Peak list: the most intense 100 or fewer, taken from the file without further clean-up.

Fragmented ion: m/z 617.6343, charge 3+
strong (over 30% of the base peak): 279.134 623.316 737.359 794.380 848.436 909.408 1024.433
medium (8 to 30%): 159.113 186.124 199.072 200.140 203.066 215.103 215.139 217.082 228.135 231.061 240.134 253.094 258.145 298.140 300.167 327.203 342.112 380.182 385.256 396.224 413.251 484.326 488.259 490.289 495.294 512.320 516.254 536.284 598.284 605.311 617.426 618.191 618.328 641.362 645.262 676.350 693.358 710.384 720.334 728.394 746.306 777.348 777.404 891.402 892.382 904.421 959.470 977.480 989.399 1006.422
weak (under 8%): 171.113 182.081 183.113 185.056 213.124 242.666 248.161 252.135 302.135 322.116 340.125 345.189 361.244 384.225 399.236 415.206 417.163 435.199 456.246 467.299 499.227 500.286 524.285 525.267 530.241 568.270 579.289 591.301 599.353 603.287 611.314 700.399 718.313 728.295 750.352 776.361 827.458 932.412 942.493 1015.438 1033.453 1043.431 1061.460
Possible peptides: {"GKNLVESVDDGNSRTPY": "99%"}
Intensity explained: 62%
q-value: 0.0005
Neutral mass: 1849.881 Da
Order not fixed by the main ion series: G1-K2
Annotated peaks: 182.081 -> y_1, 186.124 -> b_2, 199.072 -> internal-ES-H2O, 200.140 -> internal-NL-CO, 203.066 -> internal-DD-CO, 215.103 -> internal-VD, 217.082 -> internal-ES, 228.135 -> internal-NL, 231.061 -> internal-DD, 279.134 -> y_2, 300.167 -> b_3, 302.135 -> internal-SVD, 327.203 -> internal-NLV, 345.189 -> internal-SRT, 380.182 -> y_3, 385.256 -> a_4, 396.224 -> b_4-NH3, 413.251 -> b_4, 415.206 -> internal-GNSR, 417.163 -> internal-SVDD, 456.246 -> internal-NLVE, 484.326 -> a_5, 495.294 -> b_5-NH3, 512.320 -> b_5, 536.284 -> y_4, 623.316 -> y_5, 641.362 -> b_6, 700.399 -> a_7, 710.384 -> b_7-H2O, 720.334 -> y_6-NH3, 728.394 -> b_7, 737.359 -> y_6, 777.348 -> y_7-NH3, 794.380 -> y_7, 827.458 -> b_8, 891.402 -> y_8-H2O, 892.382 -> y_8-NH3, 909.408 -> y_8, 942.493 -> b_9, 1006.422 -> y_9-H2O, 1024.433 -> y_9

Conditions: The sample under study is from Caenorhabditis elegans. Digestion enzyme: chymotrypsin.